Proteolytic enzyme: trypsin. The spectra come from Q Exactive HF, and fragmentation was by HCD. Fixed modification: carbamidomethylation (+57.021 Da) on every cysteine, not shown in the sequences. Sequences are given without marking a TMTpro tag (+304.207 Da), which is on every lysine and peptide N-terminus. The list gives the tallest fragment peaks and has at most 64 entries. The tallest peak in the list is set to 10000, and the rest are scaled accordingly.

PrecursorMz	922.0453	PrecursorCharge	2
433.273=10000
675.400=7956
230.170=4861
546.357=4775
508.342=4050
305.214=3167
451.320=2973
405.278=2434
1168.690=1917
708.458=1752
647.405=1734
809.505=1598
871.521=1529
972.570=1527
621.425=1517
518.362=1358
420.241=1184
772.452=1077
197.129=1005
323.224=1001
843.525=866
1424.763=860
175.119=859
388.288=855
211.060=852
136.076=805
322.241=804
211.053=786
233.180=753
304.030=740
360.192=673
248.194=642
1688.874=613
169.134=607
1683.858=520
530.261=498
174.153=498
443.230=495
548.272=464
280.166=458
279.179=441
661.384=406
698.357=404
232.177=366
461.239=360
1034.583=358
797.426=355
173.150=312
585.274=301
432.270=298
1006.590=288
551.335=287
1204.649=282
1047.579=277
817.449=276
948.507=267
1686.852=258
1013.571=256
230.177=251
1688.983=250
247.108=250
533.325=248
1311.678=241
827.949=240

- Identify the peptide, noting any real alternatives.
  QLEPVYTSLGK - confident

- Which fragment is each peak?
  451.320 [y1]; 508.342 [y2]; 621.425 [y3]; 708.458 [y4]; 809.505 [y5]; 972.570 [y6]; 1168.690 [y8]; 433.273 [b1]; 546.357 [b2]; 675.400 [b3]; 772.452 [b4]; 871.521 [b5]; 1034.583 [b6]; 1204.649 [b8-H2O]; 405.278 [a1]; 518.362 [a2]; 647.405 [a3]; 843.525 [a5]; 1006.590 [a6]; 169.134 [PV-CO internal]; 197.129 [PV internal]; 360.192 [PVY internal]; 461.239 [PVYT internal]; 548.272 [PVYTS internal]; 136.076 [imm Y]; 305.214 [intact tag]

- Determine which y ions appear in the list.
  y1, y2, y3, y4, y5, y6 and y8.

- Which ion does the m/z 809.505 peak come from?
  Ion: y5. m/z: 809.505. Corresponds to the last 5 residues (TSLGK), charge 1+.

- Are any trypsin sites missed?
  No, none.